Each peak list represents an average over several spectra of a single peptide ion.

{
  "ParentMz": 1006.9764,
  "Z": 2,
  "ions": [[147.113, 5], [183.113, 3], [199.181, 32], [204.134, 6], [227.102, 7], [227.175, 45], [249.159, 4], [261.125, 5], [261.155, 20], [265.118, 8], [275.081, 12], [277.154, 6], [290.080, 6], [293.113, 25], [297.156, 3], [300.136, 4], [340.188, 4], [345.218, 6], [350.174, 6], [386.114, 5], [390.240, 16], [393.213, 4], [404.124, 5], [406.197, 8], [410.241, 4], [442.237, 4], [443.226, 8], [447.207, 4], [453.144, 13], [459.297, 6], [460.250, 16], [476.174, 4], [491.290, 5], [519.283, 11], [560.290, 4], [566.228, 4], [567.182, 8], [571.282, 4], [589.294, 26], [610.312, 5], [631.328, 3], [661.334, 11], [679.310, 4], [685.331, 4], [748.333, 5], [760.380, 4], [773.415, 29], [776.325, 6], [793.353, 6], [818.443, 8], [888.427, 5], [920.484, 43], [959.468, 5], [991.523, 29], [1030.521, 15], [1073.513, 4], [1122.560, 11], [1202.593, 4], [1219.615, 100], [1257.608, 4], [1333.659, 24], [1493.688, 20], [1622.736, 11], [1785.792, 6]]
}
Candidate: LLYEC(cam)N(deam)PMAFLAEQAGGK (confidence 0.99)
Mods: carbamidomethylation on C5 and deamidation on N6
Explained intensity: 71%
From protein: Fructose-1,6-bisphosphatase class 1 (fbp, P0A993)
Species: Escherichia coli
Stretches of unproven order: L11-A12, Q14-A15
Peaks accounted for:
y12	1219.615
b2	227.175
y9	920.484
a2	199.181
y10	991.523
y8	773.415
y6	589.294
int(YE)	293.113
y3	261.155
b3	390.240
y5	460.250
int(YEC(cam))	453.144
b4	519.283
y11	1122.560
int(YE-CO)	265.118
int(LYE)	406.197
y5-NH3	443.226
y2	204.134
int(EC(cam))	290.080
int(LY)	277.154
b6-H2O	776.325
y1	147.113
a4	491.290
y12++	610.312
int(LY-CO)	249.159
y12-NH3	1202.593
y6-H2O	571.282
int(LYEC(cam))	566.228
b5	679.310
int(PMAFL)	560.290
int(PMA)	300.136
int(PMAF)	447.207
int(PMAFLA)	631.328

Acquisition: Sample: Escherichia coli. Fragmented by HCD.